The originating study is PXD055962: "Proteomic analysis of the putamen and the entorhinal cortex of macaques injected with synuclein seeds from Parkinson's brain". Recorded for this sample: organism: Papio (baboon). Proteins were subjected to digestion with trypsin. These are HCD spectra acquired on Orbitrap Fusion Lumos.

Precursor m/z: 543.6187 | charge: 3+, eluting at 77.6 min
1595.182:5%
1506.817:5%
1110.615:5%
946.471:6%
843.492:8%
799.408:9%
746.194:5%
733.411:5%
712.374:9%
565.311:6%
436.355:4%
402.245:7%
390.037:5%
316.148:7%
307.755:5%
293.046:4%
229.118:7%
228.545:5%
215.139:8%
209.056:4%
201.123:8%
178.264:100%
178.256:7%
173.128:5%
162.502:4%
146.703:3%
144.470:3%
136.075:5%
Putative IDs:
  LVDQNIFSFYLNR (0.90)
Monoisotopic mass: 1627.8358 Da; Measured neutral mass: 1627.834 Da; Residues the ladder does not order: L1-I6, L11-R13
What each peak is: 136.075 (imm. Y); 402.245 (y_3); 565.311 (y_4); 712.374 (y_5); 799.408 (y_6); 946.471 (y_7)